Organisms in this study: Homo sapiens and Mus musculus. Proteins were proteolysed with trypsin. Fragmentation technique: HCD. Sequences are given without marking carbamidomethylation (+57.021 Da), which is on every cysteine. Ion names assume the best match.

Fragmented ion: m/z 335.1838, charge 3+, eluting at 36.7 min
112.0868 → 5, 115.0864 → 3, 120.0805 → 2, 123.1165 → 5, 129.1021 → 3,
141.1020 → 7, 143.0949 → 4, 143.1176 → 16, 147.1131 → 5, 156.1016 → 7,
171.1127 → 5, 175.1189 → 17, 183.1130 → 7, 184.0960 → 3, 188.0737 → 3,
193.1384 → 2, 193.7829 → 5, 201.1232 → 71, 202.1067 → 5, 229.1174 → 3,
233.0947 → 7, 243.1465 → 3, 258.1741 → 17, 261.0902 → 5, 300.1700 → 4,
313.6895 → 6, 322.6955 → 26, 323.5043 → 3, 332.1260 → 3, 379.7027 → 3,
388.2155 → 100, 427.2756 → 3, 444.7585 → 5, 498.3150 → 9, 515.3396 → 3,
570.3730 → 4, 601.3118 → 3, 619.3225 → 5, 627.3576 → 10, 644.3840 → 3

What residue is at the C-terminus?
Arginine, R.

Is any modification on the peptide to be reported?
No modifications to list.

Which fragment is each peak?
| m/z | ion |
|---|---|
| 112.0868 | immonium R-NH3 |
| 175.1189 | y1 |
| 201.1232 | a2 |
| 229.1174 | b2 |
| 233.0947 | internal-ME-CO |
| 258.1741 | y4²⁺ |
| 261.0902 | internal-ME |
| 313.6895 | y5-H2O²⁺ |
| 322.6955 | y5²⁺ |
| 332.1260 | internal-MEA |
| 379.7027 | y6-NH3²⁺ |
| 388.2155 | y6²⁺ |
| 427.2756 | y3-NH3 |
| 444.7585 | y7²⁺ |
| 498.3150 | y4-NH3 |
| 515.3396 | y4 |
| 627.3576 | y5-NH3 |
| 644.3840 | y5 |

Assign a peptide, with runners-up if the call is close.
DLMEAIRR
Certainty: firm, 99%

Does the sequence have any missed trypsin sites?
1 missed, following R7.

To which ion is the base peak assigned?
The peak at m/z 388.2155 belongs to y6²⁺, i.e. the last 6 residues (MEAIRR), charge 2+.

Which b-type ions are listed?
b2.